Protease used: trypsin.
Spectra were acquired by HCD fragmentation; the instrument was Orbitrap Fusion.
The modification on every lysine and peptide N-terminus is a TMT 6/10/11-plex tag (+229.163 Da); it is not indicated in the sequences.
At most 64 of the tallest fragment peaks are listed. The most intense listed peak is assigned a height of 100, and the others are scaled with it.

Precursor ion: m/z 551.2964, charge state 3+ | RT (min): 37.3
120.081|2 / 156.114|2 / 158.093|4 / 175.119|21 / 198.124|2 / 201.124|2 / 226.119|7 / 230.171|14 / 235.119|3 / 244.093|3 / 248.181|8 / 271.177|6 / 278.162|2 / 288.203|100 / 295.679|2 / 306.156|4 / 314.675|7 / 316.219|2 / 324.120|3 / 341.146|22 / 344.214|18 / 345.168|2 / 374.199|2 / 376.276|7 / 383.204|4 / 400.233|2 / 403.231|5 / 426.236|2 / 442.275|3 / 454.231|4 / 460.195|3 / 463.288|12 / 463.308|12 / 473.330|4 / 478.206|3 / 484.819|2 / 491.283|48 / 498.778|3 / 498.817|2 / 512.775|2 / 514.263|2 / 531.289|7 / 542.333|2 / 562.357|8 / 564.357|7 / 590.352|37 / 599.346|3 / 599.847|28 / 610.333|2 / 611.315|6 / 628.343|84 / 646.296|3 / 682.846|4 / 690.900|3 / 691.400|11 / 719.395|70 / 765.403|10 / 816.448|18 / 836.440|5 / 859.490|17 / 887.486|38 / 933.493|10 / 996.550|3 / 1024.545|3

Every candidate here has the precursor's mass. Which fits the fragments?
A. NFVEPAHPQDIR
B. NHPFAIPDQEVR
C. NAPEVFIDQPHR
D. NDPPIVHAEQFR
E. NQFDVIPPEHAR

NFVEPAHPQDIR, candidate A. The b and y ions that match come to 19 for A, 4 for B, 5 for C, 2 for D and 2 for E.

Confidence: confident, 99%
Fragment assignments:
120.081 → imm F
158.093 → y1-NH3
175.119 → y1
198.124 → int(PQ-CO)
226.119 → int(PQ)
230.171 → intact tag
235.119 → int(HP)
244.093 → int(QD)
271.177 → y2-NH3
288.203 → y2
306.156 → int(PAH)
314.675 → y5^2+
316.219 → a1
341.146 → int(PQD)
344.214 → b1
374.199 → y6-H2O^2+
383.204 → y6^2+
403.231 → y3
454.231 → int(PQDI)
463.288 → a2
478.206 → int(HPQD)
491.283 → b2
512.775 → b7^2+
514.263 → y4-NH3
531.289 → y4
562.357 → a3
590.352 → b3
610.333 → y5-H2O
611.315 → y5-NH3
628.343 → y5
646.296 → int(PAHPQD)
682.846 → b10^2+
691.400 → a4
719.395 → b4
765.403 → y6
816.448 → b5
836.440 → y7
859.490 → a6
887.486 → b6
933.493 → y8
996.550 → a7
1024.545 → b7